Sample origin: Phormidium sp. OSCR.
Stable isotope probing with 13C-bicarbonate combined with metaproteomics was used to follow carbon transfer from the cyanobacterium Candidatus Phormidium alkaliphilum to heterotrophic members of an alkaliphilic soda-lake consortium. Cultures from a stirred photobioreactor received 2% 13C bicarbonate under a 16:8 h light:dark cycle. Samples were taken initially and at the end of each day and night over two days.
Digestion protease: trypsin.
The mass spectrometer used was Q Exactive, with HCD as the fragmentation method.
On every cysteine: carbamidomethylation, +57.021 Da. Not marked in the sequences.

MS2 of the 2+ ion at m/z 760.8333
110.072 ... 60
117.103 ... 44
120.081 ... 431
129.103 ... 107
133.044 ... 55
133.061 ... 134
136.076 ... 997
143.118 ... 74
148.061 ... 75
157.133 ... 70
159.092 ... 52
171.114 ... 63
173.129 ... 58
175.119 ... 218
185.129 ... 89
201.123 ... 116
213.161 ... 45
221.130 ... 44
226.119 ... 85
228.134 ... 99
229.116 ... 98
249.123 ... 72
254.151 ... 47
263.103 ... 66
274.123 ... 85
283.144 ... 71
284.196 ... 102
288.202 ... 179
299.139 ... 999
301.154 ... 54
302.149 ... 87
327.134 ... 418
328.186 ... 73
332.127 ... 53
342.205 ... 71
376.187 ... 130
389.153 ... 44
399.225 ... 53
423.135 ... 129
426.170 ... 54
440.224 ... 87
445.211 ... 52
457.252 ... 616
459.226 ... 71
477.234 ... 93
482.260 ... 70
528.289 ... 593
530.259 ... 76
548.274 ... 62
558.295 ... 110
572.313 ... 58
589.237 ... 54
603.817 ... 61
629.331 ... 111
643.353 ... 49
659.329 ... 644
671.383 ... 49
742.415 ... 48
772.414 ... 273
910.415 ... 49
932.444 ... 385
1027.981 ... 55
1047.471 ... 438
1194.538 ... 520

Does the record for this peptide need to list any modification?
No, there is none to report.

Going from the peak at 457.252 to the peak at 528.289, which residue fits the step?
Subtraction gives 71.037, which matches the residue mass of alanine (A) (71.037).

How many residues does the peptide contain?
The peptide has 12 residues.

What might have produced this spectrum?
YYFDCLMAPNAR - secure

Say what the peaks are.
120.081 [imm(F)]; 133.044 [imm(C(cam))]; 136.076 [imm(Y)]; 175.119 [y1]; 263.103 [int FD]; 274.123 [int CL]; 299.139 [a2]; 327.134 [b2]; 423.135 [int FDC]; 440.224 [y4-NH3]; 457.252 [y4]; 528.289 [y5]; 659.329 [y6]; 772.414 [y7]; 932.444 [y8]; 1047.471 [y9]; 1194.538 [y10]

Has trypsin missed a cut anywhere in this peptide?
Zero missed sites.

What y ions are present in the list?
y1, y4, y5, y6, y7, y8, y9 and y10.

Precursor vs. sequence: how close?
The expected m/z is 760.8367, making the error -4.4 ppm.

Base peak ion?
You are looking at a2 at m/z 299.139, which corresponds to the first 2 residues (YY), charge 1+, minus CO.